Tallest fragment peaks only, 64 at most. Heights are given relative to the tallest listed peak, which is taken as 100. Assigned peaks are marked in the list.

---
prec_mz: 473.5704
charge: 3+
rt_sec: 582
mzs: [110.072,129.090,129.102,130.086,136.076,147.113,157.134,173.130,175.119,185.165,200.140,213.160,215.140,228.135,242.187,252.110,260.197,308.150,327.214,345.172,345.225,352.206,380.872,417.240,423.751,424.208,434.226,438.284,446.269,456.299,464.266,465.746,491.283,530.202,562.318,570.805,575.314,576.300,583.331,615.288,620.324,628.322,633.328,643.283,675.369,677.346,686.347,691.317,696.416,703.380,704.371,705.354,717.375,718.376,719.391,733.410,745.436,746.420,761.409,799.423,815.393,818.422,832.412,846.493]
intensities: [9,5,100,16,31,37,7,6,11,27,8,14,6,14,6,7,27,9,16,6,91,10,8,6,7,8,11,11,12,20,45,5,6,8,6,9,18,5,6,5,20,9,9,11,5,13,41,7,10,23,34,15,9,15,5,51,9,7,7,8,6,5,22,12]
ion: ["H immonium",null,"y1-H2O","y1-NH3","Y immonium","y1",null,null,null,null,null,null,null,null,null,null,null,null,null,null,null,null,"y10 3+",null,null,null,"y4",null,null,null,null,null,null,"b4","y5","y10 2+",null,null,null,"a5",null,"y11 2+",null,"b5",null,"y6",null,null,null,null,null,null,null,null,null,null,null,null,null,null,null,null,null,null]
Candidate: YDHNLVDKSAEK
Match confidence: confident, 98%
Modifications: none
Taxon: Cellulophaga lytica

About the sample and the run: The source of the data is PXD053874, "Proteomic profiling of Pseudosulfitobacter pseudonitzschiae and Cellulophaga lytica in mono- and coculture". The study covers Cellulophaga lytica and Pseudosulfitobacter pseudonitzschiae. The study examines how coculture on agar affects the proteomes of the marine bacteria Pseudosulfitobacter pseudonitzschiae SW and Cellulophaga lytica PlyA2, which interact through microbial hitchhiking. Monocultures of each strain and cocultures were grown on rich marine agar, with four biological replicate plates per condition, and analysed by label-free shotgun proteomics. Sample details: material: cells from agar colonies; medium: RMAR agar (1.2% agar). The enzyme used for digestion was trypsin. MS2 spectra: HCD, acquired on Orbitrap Exploris 480.